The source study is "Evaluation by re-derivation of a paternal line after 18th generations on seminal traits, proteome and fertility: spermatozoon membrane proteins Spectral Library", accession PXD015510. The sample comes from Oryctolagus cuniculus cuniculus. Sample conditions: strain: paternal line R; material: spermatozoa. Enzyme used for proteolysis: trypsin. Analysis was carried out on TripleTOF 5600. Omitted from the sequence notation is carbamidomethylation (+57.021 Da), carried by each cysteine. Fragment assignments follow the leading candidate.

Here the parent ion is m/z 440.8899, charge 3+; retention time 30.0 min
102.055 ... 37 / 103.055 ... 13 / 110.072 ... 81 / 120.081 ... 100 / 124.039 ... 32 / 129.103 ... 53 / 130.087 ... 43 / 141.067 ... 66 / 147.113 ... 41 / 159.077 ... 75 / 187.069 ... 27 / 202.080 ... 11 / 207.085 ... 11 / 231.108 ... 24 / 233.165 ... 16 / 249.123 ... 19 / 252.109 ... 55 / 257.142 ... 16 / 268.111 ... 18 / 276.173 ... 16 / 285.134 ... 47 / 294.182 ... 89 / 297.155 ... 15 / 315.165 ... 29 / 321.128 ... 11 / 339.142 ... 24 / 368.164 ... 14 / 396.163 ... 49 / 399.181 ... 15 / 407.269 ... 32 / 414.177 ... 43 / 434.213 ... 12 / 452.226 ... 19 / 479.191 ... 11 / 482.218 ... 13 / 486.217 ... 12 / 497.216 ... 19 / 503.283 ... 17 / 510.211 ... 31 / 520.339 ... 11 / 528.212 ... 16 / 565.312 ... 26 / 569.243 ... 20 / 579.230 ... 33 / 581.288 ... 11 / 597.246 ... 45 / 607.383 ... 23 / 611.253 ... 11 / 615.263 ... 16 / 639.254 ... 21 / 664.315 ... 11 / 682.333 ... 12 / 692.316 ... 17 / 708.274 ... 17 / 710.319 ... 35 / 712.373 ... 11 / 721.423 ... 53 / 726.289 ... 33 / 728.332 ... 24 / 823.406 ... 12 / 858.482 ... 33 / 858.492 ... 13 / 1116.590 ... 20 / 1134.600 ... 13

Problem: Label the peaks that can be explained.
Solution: 147.11 y1+; 294.18 y2+; 407.27 y3+; 607.38 y5+; 721.42 y6+; 858.48 y7+; 503.28 y8++; 1134.60 y9+; 187.07 b2+; 129.10 y1-H2O+; 130.09 y1-NH3+; 276.17 y2-H2O+; 1116.59 y9-H2O+; 159.08 a2+; 297.16 int(NSL-H2O); 315.17 int(NSL); 339.14 int(HNS); 399.18 int(FHN); 414.18 int(EFH); 452.23 int(HNSL); 102.06 immonium E; 110.07 immonium H; 120.08 immonium F

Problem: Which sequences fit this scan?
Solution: GEEFHNSLLFK
Confidence in the match: 99%

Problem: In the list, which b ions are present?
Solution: b2.